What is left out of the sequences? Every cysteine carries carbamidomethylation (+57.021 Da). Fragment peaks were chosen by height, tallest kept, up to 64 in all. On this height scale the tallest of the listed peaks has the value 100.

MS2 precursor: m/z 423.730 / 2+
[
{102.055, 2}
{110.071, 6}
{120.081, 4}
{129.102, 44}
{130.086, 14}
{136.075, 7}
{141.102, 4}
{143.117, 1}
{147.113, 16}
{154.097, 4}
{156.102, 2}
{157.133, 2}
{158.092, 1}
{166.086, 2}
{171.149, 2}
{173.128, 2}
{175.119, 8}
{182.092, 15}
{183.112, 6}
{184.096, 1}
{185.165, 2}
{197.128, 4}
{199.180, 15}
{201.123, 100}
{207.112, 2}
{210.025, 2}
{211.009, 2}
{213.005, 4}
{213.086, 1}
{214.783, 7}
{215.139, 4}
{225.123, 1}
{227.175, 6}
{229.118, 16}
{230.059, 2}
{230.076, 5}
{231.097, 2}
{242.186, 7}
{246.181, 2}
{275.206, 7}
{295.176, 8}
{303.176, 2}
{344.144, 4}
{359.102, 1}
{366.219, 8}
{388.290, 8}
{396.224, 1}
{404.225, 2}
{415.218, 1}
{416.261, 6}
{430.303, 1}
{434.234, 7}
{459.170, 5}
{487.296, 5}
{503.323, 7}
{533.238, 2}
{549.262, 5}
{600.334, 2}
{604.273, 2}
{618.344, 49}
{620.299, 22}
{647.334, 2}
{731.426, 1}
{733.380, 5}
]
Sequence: DLDDLKK
Assignment confidence: 99%
Modifications: none; Molecular formula: C36H63N9O14; Theoretical neutral mass: 845.4494 Da; Intensity explained: 59%; Cleavages seen: 6 of 6; Order not fixed by the main ion series: none
Fragment assignments:
* 129.102 = y1-H2O
* 130.086 = y1-NH3
* 147.113 = y1
* 201.123 = a2
* 229.118 = b2
* 242.186 = LK internal
* 275.206 = y2
* 344.144 = b3
* 366.219 = y6^2+
* 388.290 = y3
* 415.218 = precursor-NH3^2+
* 459.170 = b4
* 503.323 = y4
* 600.334 = y5-H2O
* 618.344 = y5
* 731.426 = y6

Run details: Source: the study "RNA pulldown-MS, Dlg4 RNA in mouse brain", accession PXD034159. The sample was prepared from Mus musculus. Sample conditions: material: brain lysate; extract: RNA pulldown eluate (biotin elution). The proteins were cleaved with trypsin. Spectra from Q Exactive HF.